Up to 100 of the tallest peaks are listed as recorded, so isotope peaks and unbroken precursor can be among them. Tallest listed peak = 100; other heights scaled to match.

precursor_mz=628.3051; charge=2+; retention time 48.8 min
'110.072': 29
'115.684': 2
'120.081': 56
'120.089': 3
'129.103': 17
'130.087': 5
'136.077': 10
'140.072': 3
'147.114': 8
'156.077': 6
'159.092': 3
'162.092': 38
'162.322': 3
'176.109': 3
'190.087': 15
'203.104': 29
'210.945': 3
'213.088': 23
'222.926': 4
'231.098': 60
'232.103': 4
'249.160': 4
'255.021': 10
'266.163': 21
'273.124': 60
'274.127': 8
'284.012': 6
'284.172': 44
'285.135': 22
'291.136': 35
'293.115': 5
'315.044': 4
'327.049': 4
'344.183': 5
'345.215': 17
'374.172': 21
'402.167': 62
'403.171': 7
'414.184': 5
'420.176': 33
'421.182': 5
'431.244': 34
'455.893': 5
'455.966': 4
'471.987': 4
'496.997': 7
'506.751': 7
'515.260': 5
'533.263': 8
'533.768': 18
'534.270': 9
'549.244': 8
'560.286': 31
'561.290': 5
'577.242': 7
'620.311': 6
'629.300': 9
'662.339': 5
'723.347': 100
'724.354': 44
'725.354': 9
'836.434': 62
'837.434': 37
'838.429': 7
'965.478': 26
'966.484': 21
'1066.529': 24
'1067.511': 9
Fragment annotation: imm. H at 110.072 | imm. F at 120.081 | y1-H2O at 129.103 | y1-NH3 at 130.087 | imm. Y at 136.077 | y1 at 147.114 | a1 at 162.092 | b1 at 190.087 | int TE-CO at 203.104 | int TE-H2O at 213.088 | int TE at 231.098 | int TE isotope at 232.103 | y2-H2O at 266.163 | b2-H2O at 273.124 | b2-H2O isotope at 274.127 | y2 at 284.172 | int FH at 285.135 | b2 at 291.136 | int YE at 293.115 | int TEI at 344.183 | b3-H2O at 402.167 | b3-H2O isotope at 403.171 | b3 at 420.176 | b3 isotope at 421.182 | y3 at 431.244 | b4 at 533.263 | y8++ at 533.768 | y8++ isotope at 534.270 | y4 at 560.286 | y4 isotope at 561.290 | int YEFH at 577.242 | y5 at 723.347 | y5 isotope at 724.354 | y5 2nd isotope at 725.354 | y6 at 836.434 | y6 isotope at 837.434 | y7 at 965.478 | y7 isotope at 966.484 | y8 at 1066.529
Peptide matches:
1) [Acetyl]-FTEIYEFHK - high, 99%
Modifications: acetylation on the N-terminus; Calculated monoisotopic mass: 1254.5921 Da; Precursor error: +2.8 ppm; Matched intensity: 85%; Bond coverage: 8 of 8; Residues whose order the peaks leave open: none

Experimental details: The sample was taken from Homo sapiens. Peptides were generated by digestion with trypsin. Fragmentation | HCD.